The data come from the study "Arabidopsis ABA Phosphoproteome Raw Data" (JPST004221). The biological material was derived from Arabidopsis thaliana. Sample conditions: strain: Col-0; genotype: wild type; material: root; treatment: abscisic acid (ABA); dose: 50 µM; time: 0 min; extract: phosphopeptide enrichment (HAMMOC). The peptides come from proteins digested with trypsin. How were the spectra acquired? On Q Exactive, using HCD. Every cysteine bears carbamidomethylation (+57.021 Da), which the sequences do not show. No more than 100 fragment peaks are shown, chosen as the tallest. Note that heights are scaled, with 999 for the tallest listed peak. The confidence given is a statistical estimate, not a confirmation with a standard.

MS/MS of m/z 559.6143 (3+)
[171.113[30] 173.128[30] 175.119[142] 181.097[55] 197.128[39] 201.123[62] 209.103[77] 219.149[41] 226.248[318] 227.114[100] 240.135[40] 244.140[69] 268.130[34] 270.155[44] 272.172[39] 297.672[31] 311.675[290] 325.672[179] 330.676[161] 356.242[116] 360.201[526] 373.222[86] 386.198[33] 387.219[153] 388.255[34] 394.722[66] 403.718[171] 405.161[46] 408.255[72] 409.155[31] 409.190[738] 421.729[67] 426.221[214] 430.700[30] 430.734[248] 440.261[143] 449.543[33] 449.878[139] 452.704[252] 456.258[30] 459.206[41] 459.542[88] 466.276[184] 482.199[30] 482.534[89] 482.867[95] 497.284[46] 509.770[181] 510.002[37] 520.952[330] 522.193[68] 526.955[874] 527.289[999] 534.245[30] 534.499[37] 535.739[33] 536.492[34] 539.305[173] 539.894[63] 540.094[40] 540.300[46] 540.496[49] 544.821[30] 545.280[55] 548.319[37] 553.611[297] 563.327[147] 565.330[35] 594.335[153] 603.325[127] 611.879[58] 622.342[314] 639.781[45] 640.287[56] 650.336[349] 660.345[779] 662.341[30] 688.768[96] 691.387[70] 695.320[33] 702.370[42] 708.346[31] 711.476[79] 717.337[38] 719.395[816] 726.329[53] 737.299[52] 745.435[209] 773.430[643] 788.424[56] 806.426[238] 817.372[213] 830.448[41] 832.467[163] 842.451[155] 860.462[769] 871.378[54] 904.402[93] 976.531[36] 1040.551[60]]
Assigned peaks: y1 (175.119), y3 (426.221), y4 (539.305), y4++ (270.155), y6 (817.372), y6++ (409.190), y7 (904.402), y7++ (452.704), b2 (244.140), b4 (440.261), b5 (603.325), b6 (660.345), b6++ (330.676), b7 (773.430), b7++ (387.219), b8 (860.462), b8++ (430.734), y5-H3PO4 (622.342), y5-H3PO4++ (311.675), y6-H3PO4 (719.395), y6-H3PO4++ (360.201), y7-H3PO4 (806.426), y7-H3PO4++ (403.718), y9-H3PO4 (976.531), y12-H2O++ (708.346), b2-NH3 (227.114), b8-H2O (842.451), b8-H2O++ (421.729), b10-H3PO4 (1040.551), a7 (745.435), a8 (832.467), parent-H3PO4+++ (526.955), parent-H2O+++ (553.611), int(GL) (171.113), int(LS-CO) (173.128), int(PV) (197.128), int(LS) (201.123), parent-H3PO4+++ M+1 (527.289)
Assignment: SRPVYGLSPT(ph)LNHR - almost certain, 99%
Modified residues: phosphorylation on T10
Chemical formula: C70H114N23O23P
Precursor mass error: +0.9 ppm
Intensity explained: 69%
Backbone bonds with an ion: 9 of 13
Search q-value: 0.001
From protein: Filaggrin-like protein (PARCL, Q9C7W1)
Position in protein: 63-76
Precursor neutral mass: 1675.821 Da
Peptide ends: one end was not made by the enzyme